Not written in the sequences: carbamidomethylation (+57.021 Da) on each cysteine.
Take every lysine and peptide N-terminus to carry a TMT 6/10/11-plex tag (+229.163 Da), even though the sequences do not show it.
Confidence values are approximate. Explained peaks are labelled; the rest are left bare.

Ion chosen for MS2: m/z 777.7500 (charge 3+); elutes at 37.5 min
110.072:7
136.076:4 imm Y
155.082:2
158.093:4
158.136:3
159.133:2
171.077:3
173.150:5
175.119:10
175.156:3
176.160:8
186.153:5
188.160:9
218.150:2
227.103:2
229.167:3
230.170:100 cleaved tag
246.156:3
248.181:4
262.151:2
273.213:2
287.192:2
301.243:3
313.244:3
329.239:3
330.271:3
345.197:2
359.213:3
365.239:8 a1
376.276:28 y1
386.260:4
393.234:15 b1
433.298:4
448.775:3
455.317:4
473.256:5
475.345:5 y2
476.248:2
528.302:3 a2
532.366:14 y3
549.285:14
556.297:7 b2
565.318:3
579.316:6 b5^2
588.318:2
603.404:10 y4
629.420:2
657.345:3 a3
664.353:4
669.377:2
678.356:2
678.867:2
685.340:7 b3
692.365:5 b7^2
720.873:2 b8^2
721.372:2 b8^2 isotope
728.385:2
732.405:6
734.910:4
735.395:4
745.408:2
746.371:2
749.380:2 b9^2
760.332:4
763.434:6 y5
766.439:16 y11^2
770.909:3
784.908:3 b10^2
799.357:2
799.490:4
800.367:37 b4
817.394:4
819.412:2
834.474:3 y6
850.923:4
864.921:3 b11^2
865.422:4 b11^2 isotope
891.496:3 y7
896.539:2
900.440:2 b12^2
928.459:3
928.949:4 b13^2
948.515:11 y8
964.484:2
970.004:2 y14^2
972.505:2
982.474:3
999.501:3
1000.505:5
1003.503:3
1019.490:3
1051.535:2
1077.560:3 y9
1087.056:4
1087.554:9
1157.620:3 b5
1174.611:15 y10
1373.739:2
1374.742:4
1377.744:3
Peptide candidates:
1. YYEDKPEGGACAGVK (confidence 99%)
Modifications: only the fixed ones; Error: +4.1 ppm; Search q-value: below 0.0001; From protein: Cytochrome c oxidase assembly factor 5 (Coa5, Q99M07); Location: 4-18; Neutral mass: 2330.228 Da; Order not shown by the fragments: none

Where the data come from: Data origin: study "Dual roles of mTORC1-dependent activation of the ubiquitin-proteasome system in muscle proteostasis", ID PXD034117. Source organism: Mus musculus. Experimental condition: material: skeletal muscle. Digest: trypsin. Measured on Q Exactive HF.